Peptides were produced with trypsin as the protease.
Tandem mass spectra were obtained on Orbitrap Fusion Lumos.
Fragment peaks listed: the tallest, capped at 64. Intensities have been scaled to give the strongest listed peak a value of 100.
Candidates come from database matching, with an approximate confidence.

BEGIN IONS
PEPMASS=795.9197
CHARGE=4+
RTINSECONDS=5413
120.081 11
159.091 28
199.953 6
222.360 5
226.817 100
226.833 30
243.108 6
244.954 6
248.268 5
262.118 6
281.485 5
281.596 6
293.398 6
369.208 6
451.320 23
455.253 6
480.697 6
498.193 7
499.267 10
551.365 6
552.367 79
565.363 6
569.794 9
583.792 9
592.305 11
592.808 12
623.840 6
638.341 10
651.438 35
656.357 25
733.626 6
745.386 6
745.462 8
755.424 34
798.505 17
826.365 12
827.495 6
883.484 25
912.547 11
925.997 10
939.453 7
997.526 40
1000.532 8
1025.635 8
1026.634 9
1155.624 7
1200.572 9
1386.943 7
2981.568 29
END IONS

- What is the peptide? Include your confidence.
  (+304.21)-YSTVQNWFPGDNNTGGILNFVTK(+304.21)
Confidence: almost certain
Next best: nothing close

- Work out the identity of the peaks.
  - y1, 451.320
- y2, 552.367
- y3, 651.438
- y4, 798.505
- y5, 912.547
- y6, 1025.635
- y15(2+), 925.997
- b3, 656.357
- b4, 755.424
- b5, 883.484
- b6, 997.526
- b3-H2O, 638.341
- int. QN, 243.108
- int. NF, 262.118
- int. PGDNN, 498.193
- immonium F, 120.081
- immonium W, 159.091
- y6 M+1, 1026.634

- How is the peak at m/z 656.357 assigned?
  Peak at m/z 656.357, assigned b3: the first 3 residues (YST), charge 1+.

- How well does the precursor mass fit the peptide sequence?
  The computed m/z is 795.9207; the error is therefore -1.3 ppm.

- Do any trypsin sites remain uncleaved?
  No site was missed.